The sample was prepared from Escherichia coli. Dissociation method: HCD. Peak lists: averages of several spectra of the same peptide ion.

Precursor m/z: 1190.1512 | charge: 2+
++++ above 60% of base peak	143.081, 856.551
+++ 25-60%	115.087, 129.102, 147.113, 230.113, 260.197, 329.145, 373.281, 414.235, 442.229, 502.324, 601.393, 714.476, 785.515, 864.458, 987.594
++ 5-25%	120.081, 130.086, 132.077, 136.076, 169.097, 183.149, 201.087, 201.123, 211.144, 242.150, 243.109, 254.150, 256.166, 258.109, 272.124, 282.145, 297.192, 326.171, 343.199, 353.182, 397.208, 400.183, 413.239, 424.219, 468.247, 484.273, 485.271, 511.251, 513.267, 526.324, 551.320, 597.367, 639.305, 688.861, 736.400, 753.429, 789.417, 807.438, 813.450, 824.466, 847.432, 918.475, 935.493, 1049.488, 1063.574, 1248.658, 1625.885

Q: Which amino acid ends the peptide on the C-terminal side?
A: K = lysine.

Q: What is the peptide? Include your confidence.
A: AAEGIAPKPLDANQM[+15.9949]AALVELLK [0.99]

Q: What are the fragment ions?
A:
b2: 143.081
y8: 856.551
b4: 329.145
a2: 115.087
a5: 414.235
y1-H2O: 129.102
y7: 785.515
y4: 502.324
b5: 442.229
y5: 601.393
y1: 147.113
y6: 714.476
y3: 373.281
y2: 260.197
int. AEG: 258.109
b6: 513.267
int. PLDA: 397.208
b3: 272.124
int. PLD: 326.171
int. APK: 297.192
a6: 485.271
int. PL: 211.144
b14^2: 688.861
b13: 1248.658
int. PL-CO: 183.149
int. AE: 201.087
int. PLDANQ: 639.305
int. PKPLD: 551.320
int. ALVE: 413.239
y1-NH3: 130.086
b5-H2O: 424.219
int. NQ: 243.109
int. AP: 169.097
int. AAL: 256.166
int. GIA: 242.150
b11: 1063.574
int. PLDAN: 511.251